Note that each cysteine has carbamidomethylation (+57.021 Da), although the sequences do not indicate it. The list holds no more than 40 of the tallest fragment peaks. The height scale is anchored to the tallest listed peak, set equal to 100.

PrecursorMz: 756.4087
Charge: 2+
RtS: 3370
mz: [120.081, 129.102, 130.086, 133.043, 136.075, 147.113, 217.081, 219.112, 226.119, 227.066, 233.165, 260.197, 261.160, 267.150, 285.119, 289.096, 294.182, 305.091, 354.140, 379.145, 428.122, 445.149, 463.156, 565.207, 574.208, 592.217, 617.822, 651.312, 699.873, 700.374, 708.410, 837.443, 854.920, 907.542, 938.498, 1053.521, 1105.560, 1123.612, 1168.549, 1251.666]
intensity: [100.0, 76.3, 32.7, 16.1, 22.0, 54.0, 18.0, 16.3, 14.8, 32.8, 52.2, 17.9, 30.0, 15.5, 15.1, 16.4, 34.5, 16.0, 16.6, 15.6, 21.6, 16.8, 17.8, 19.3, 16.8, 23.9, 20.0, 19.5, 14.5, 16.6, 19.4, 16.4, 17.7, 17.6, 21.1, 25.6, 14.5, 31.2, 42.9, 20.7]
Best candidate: LFQSESGKN(+0.98)LLFK (confidence 90%)
Elemental formula: C70H110N16O21
Calculated mass: 1510.8031 Da
Precursor mass error: -0.2 ppm
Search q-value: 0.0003
Order taken from the database: S4-E5, S6-L10
Annotated peaks:
120.081 Imm-F
129.102 y1-H2O
130.086 y1-NH3
147.113 y1
233.165 a2
261.160 b2
294.182 y2
617.822 y11-NH3(2+)
699.873 y12(2+)
700.374 y12(2+) iso1
907.542 y8
1105.560 b10
1123.612 y10
1251.666 y11

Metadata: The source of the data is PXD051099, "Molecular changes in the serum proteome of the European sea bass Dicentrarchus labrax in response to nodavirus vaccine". Organism(s): Dicentrarchus labrax. Sample details: material: blood serum. enzyme=trypsin. Measurements were performed with Orbitrap Exploris 480 as the instrument.